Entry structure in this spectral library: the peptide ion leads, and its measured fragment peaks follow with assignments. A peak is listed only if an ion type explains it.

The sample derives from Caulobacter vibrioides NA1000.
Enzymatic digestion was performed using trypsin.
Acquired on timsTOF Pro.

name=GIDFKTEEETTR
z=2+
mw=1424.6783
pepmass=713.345
286.135[1] b_3
377.213[2] y_3
506.254[1] y_4
561.302[1] b_5
662.345[1] b_6
684.833[2] y_11(2+)
704.343[4] precursor-18(2+)
704.838[5] precursor-17(2+)
764.338[2] y_6
865.388[17] y_7
993.486[4] y_8
1140.549[12] y_9
1255.582[11] y_10
1425.684[100] precursor
Est. probability: 99%